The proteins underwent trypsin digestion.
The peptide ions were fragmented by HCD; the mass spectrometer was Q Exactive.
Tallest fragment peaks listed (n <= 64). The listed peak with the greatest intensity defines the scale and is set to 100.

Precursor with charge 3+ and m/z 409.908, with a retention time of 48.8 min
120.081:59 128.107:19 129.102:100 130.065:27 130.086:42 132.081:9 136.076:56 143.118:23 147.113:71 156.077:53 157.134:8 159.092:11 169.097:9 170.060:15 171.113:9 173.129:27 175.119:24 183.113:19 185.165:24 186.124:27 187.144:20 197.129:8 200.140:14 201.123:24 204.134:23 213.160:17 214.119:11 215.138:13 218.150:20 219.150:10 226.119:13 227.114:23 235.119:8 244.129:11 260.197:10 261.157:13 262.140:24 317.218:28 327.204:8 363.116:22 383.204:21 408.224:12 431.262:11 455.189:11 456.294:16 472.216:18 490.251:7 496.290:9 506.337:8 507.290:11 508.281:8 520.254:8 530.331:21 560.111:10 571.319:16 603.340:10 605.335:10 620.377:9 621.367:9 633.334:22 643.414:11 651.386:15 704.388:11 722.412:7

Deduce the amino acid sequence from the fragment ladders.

The neutral mass of the precursor (m/z 409.908, 3+) is 1226.702 Da.

y ions, from the C-terminus, starting at water plus a proton (19.018):
y1 147.113: +128.095 = K
y2 204.134: +57.021 = G
y3 317.218: +113.084 = L/I
y4 431.262: +114.044 = N
y5 530.331: +99.069 = V
y6 643.414: +113.083 = L/I
From: last y ion; to: whole peptide (MH+); difference: 584.30 = residues not identified by this step

b series | from N-terminus | start H+ (1.007):
b2 244.129: +243.122 = a gap that may be D + K, or R + S (this step gives no order)
b4 472.216: +228.087 = a gap that may be M + P, or N + N (this step gives no order)

Between the cleavages of b 472.216 and y 643.414, by the precursor mass: 113.09 = L/I

From these steps alone: [gap 243.122][gap 228.087]LLVNLGK. Read L as L or I.

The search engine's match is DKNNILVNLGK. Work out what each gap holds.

243.122 Da is DK, whose residues add up to 243.122.
228.087 Da is NN, whose residues add up to 228.086.
Peptide mass: 1226.698 Da (calculated).

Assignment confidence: high, 99%
Fragment annotation: 129.102 = y1-H2O; 130.086 = y1-NH3; 147.113 = y1; 186.124 = y2-H2O; 204.134 = y2; 226.119 = b2-H2O; 244.129 = b2; 317.218 = y3; 327.204 = LVN internal; 431.262 = y4; 455.189 = b4-NH3; 472.216 = b4; 530.331 = y5; 643.414 = y6